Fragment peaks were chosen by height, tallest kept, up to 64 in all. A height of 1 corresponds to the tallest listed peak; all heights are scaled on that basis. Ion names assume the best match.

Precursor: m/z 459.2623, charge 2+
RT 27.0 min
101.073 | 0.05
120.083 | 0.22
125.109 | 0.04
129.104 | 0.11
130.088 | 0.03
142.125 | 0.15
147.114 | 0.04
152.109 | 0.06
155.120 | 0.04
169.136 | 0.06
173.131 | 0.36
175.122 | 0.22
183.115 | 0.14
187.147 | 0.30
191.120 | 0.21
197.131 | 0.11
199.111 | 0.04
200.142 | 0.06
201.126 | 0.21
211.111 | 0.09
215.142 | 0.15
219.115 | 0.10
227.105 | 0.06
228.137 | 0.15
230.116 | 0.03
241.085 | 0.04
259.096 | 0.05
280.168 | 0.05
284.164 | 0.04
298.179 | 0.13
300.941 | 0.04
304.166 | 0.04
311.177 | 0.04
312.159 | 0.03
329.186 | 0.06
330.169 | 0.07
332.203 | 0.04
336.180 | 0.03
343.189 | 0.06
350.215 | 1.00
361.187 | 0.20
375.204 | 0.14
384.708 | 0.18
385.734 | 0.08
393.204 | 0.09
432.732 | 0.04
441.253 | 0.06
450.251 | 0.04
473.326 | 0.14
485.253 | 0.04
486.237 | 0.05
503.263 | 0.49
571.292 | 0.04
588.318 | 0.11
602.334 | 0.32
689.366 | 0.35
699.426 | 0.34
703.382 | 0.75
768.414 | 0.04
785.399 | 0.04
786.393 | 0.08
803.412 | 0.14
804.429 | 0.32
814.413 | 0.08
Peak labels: immonium Q 101.073, y1 175.122, a2 187.147, b2-H2O 197.131, b2 215.142, b3-H2O 298.179, y2 304.166, internal TVQ-H2O 311.177, internal TVQ 329.186, y6-H2O^2+ 343.189, y3 375.204, y4-H2O 485.253, y4-NH3 486.237, y4 503.263, y5 602.334, y6 703.382, y7 804.429
Candidates:
* LTTVQAER: 99%
PTMs: none | Formula: C38H68N12O14 | Monoisotopic mass: 916.4978 Da | Explained intensity: 37% | Cleavages seen: 7 of 7 | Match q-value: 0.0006 | Stretches of unproven order: none

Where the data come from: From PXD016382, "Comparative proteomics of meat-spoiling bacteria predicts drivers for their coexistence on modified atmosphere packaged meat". Sample conditions: material: bacterial cells; medium: meat simulation medium; time: exponential growth phase. The digestion used trypsin. Instrument: Q Exactive HF-X, HCD.